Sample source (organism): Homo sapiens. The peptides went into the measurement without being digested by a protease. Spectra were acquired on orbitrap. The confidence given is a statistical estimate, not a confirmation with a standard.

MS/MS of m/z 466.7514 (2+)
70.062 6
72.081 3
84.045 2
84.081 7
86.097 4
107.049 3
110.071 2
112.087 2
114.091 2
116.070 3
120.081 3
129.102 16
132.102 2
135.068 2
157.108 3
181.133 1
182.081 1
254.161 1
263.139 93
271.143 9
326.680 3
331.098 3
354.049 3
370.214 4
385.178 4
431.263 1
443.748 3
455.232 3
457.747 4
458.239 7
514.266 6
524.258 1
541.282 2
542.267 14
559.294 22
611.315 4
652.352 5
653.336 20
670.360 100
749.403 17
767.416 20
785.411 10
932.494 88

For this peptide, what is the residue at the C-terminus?
Residue: phenylalanine (F).

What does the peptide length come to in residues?
9 residues.

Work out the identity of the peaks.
[(84.081, "imm K-NH3"), (112.087, "imm R-NH3"), (120.081, "imm F"), (254.161, "b2"), (263.139, "y2"), (326.680, "b7-H2O^2"), (455.232, "b5"), (457.747, "p-H2O^2"), (458.239, "p-NH3^2"), (524.258, "b6-H2O"), (542.267, "b6"), (652.352, "b7-H2O"), (653.336, "b7-NH3"), (670.360, "b7"), (749.403, "b8-H2O"), (767.416, "b8"), (932.494, "p")]

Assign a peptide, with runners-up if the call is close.
1. RPSGGSKPF (almost certain, 99%)

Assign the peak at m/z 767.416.
The ion observed at m/z 767.416 is b8. It represents the first 8 residues (RPSGGSKP), charge 1+.

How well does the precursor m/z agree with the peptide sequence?
The error is +0.7 ppm relative to the theoretical m/z of 466.7511.

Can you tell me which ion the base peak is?
The ion b7 gives the peak at m/z 670.360; it corresponds to the first 7 residues (RPSGGSK), charge 1+.

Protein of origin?
Rho GTPase-activating protein 31 (ARHGAP31, Q2M1Z3), residues 1328 to 1336.